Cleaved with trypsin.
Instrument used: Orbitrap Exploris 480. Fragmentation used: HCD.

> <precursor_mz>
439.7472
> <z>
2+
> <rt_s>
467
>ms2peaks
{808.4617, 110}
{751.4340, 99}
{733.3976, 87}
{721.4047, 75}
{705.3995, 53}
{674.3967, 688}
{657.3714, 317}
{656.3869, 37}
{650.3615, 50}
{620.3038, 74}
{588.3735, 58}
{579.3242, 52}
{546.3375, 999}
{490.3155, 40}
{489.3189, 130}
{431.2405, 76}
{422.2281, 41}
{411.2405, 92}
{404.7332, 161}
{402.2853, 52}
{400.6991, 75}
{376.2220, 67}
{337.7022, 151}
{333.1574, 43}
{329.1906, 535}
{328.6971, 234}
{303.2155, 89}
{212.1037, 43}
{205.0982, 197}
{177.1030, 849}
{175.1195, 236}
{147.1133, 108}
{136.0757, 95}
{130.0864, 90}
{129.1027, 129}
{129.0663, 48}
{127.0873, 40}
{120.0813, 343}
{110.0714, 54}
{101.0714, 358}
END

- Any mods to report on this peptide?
  No reportable modification.

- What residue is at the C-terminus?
  Arginine (R).

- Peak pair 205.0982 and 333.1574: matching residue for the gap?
  Spacing 128.0592 -> glutamine (Q), residue mass 128.0586.

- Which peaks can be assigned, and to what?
  m/z 175.1195: y1 +R
m/z 303.2155: y2 +K
m/z 402.2853: y3 +V
m/z 489.3189: y4 +S
m/z 546.3375: y5 +G
m/z 674.3967: y6 +Q
m/z 337.7022: y6²⁺
m/z 411.2405: y7²⁺ +F
m/z 205.0982: b2 +GF
m/z 333.1574: b3 +Q
m/z 656.3869: y6-H2O
m/z 657.3714: y6-NH3
m/z 328.6971: y6-H2O²⁺
m/z 329.1906: y6-NH3²⁺
m/z 177.1030: a2
m/z 431.2405: precursor-NH3²⁺
m/z 101.0714: immonium Q
m/z 120.0813: immonium F

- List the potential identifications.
  GFQGSVKR - near certain

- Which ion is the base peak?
  The peak at m/z 546.3375 is the ion y5, which here means the last 5 residues (GSVKR), charge 1+.

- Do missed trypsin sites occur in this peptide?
  1; cleavage was missed after K7.